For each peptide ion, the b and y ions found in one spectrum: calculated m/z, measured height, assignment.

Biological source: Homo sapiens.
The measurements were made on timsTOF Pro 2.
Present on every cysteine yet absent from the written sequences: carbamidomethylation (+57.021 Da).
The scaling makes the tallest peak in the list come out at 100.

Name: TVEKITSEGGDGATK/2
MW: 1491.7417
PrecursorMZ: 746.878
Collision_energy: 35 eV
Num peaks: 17
330.166 10 b3
376.219 100 y4
458.261 69 b4
491.246 57 y5
548.267 23 y6
571.345 86 b5
605.289 52 y7
672.393 32 b6
734.332 61 y8
759.425 10 b7
821.364 45 y9
922.411 53 y10
945.489 51 b9
1035.495 46 y11
1163.590 41 y12
1245.596 37 b13
1292.633 28 y13

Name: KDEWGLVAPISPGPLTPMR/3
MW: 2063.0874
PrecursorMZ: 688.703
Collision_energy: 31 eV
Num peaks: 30
357.702 40 y6²⁺
373.172 21 b3
386.213 18 y7²⁺
403.212 24 y3
434.739 61 y8²⁺
478.255 75 y9²⁺
498.761 68 b9²⁺
504.260 26 y4
555.303 29 b10²⁺
559.251 27 b4
583.324 67 y11²⁺
598.819 29 b11²⁺
616.273 16 b5
617.344 22 y5
618.842 39 y12²⁺
675.856 13 b13²⁺
714.397 100 y6
724.383 16 b14²⁺
729.357 60 b6
771.418 94 y7
828.425 50 b7
831.448 24 b16²⁺
868.471 75 y8
899.462 95 b8
955.503 27 y9
996.515 24 b9
1068.587 15 y10
1109.599 21 b10
1165.640 9 y11
1196.631 31 b11

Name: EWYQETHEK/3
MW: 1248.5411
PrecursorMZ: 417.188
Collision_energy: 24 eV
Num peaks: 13
276.155 22 y2
316.129 26 b2
322.156 21 y5²⁺
386.185 36 y6²⁺
413.214 24 y3
467.717 97 y7²⁺
479.193 56 b3
514.262 22 y4
552.225 56 b8²⁺
607.251 10 b4
643.305 100 y5
771.363 58 y6
934.427 9 y7

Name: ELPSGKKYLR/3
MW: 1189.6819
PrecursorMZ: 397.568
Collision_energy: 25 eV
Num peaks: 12
243.134 11 b2
288.203 18 y2
354.232 15 y5²⁺
382.742 22 y6²⁺
426.259 100 y7²⁺
451.266 43 y3
474.785 59 y8²⁺
579.361 28 y4
707.456 13 y5
764.478 26 y6
851.510 45 y7
948.562 2 y8

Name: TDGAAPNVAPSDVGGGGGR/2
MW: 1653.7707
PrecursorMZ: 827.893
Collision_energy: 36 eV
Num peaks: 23
232.140 15 y2
274.103 10 b3
345.140 11 b4
346.183 4 y4
416.178 46 b5
460.226 10 y6
513.230 10 b6
559.295 10 y7
627.273 9 b7
674.322 11 y8
726.342 11 b8
761.354 15 y9
797.379 17 b9
858.406 100 y10
929.444 43 y11
981.464 8 b11
1028.512 11 y12
1096.491 9 b12
1142.555 12 y13
1195.559 7 b13
1239.608 19 y14
1309.602 7 b15
1310.645 4 y15

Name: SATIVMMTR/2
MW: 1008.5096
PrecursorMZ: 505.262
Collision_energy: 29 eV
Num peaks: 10
260.124 41 b3
276.167 46 y2
407.207 39 y3
472.277 27 b5
538.248 70 y4
637.316 100 y5
750.400 67 y6
835.405 31 b8
851.448 57 y7
922.485 22 y8

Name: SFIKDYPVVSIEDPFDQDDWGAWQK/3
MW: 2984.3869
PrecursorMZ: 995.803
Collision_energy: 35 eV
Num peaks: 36
275.171 46 y2
461.251 82 y3
532.288 47 y4
568.803 95 b10²⁺
589.309 66 y5
591.314 12 b5
625.345 67 b11²⁺
689.866 61 b12²⁺
746.828 58 y12²⁺
747.380 12 b13²⁺
754.377 60 b6
775.389 62 y6
795.906 68 b14²⁺
804.342 74 y13²⁺
851.430 65 b7
868.863 92 y14²⁺
869.440 73 b15²⁺
890.416 11 y7
925.405 57 y15²⁺
926.954 65 b16²⁺
950.498 72 b8
968.921 45 y16²⁺
990.983 77 b17²⁺
1005.442 47 y8
1018.455 74 y17²⁺
1049.567 48 b9
1106.010 37 b19²⁺
1133.501 41 y9
1199.050 69 b20²⁺
1227.560 43 b21²⁺
1248.528 31 y10
1255.561 27 y21²⁺
1263.079 100 b22²⁺
1492.649 23 y12
1493.752 56 b13
1607.676 77 y13

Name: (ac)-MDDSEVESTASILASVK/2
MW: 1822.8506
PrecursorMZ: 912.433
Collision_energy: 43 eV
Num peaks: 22
246.181 39 y2
289.085 50 b2
333.213 38 y3
404.112 36 b3
404.250 18 y4
491.144 73 b4
517.334 48 y5
620.187 51 b5
630.419 27 y6
717.451 100 y7
719.255 80 b6
788.488 36 y8
848.298 21 b7
889.535 27 y9
935.330 9 b8
976.567 80 y10
1105.610 71 y11
1194.447 9 b11
1204.678 18 y12
1333.721 19 y13
1420.615 5 b13
1420.753 23 y14

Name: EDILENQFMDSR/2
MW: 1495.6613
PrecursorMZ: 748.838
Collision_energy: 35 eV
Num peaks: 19
245.077 59 b2
262.151 44 y2
358.161 80 b3
377.178 54 y3
471.245 25 b4
508.218 49 y4
600.288 29 b5
655.287 76 y5
714.330 26 b6
783.345 49 y6
842.389 3 b7
897.388 75 y7
989.457 16 b8
1026.431 100 y8
1120.498 13 b9
1139.515 28 y9
1235.525 3 b10
1252.599 20 y10
1367.626 9 y11